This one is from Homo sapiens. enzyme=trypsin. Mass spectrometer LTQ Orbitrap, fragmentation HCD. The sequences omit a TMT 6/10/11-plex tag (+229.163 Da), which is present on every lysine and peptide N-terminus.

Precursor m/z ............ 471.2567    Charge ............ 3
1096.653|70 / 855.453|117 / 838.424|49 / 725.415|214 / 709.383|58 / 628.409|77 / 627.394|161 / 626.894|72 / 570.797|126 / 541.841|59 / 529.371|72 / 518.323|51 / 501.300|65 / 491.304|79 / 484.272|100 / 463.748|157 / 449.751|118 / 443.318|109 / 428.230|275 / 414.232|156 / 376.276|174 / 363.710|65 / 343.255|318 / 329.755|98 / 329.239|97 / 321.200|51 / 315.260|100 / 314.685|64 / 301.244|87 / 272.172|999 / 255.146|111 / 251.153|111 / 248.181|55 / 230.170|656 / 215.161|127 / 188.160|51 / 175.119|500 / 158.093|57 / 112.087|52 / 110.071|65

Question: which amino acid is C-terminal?
That is arginine (R).

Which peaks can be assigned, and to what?
175.119 (y1 +R), 272.172 (y2 +P), 501.300 (b2 +RD), 251.153 (b2 2+), 363.710 (b5 2+ +PAG), 855.453 (b6 +E), 428.230 (b6 2+), 463.748 (b7 2+ +A), 570.797 (b9 2+ +VD), 158.093 (y1-NH3), 255.146 (y2-NH3), 484.272 (b2-NH3), 709.383 (b5-NH3), 838.424 (b6-NH3), 112.087 (immonium R-NH3), 230.170 (tag ion)

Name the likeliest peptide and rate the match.
RDPAGEAVDPR
P(correct): 0.99
Also possible: none close

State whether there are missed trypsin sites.
1 left uncut: after R1.

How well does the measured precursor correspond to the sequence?
Theoretical m/z = 471.2546, thus error = +4.6 ppm.